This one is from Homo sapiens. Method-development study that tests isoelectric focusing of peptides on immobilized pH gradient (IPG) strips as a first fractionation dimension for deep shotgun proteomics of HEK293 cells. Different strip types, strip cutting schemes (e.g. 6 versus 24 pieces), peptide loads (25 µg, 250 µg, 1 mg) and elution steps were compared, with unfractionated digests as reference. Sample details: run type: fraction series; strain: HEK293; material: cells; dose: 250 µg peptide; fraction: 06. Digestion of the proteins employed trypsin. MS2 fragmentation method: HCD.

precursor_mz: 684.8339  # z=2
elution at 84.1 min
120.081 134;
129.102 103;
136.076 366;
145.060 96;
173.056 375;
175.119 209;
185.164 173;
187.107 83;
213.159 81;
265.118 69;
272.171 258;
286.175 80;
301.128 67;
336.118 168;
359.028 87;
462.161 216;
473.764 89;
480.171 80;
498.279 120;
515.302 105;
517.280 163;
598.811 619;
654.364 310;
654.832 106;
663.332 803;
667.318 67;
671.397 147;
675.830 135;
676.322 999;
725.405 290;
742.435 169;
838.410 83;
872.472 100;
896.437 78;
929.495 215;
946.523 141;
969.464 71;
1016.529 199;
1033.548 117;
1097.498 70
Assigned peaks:
y1+: 175.119
y2+: 272.171
y4+: 515.302
y6+: 671.397
y7+: 742.435
y9+: 946.523
y9++: 473.764
y10+: 1033.548
y10++: 517.280
y11++: 598.811
b1+: 173.056
b2+: 336.118
b4+: 480.171
b10+: 1097.498
y4-NH3+: 498.279
y6-NH3+: 654.364
y7-NH3+: 725.405
y8-NH3+: 872.472
y9-NH3+: 929.495
y10-NH3+: 1016.529
b4-H2O+: 462.161
a1+: 145.060
prec-H2O++: 675.830
prec-NH3++: 676.322
int VS: 187.107
Imm-F: 120.081
Imm-Y: 136.076
ID: (+43.01)-EYSGFAGVSRPR
Probability: 99%
Lower-ranked matches: none in contention
Mods: carbamylation on the N-terminus
Molecular formula: C59H89N19O19
Precursor error: -3.6 ppm
Bonds covered: 9 of 11
Taxon: Homo sapiens
Neutral mass: 1367.653 Da